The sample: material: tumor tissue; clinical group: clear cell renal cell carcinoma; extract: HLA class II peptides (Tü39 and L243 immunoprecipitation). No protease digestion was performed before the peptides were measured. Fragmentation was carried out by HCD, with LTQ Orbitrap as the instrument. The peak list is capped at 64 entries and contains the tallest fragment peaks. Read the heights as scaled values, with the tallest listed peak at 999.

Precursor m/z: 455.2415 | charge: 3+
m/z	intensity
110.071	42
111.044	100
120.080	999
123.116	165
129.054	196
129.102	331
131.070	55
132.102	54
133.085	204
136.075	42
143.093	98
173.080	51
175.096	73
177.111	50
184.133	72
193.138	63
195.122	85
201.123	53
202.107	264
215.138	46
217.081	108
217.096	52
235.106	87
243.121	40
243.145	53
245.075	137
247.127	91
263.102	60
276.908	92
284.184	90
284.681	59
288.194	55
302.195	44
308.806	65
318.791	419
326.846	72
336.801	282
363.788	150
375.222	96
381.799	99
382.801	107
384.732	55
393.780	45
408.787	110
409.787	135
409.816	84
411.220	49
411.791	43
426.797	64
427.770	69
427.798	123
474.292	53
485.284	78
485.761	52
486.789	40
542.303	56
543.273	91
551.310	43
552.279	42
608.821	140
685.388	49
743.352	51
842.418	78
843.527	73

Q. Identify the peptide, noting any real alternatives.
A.
  FDEEGAKIVKDL (confidence 0.99)

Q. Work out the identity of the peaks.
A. 120.080 = immonium F | 608.821 = y11(2+) | 375.222 = y3 | 247.127 = y2 | 235.106 = a2 | 843.527 = y8 | 263.102 = b2 | 542.303 = y10-H2O(2+) | 132.102 = y1 | 474.292 = y4 | 551.310 = y10(2+) | 486.789 = y9(2+)

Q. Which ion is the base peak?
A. The ion at m/z 120.080 is immonium F, corresponding to the immonium ion of phenylalanine.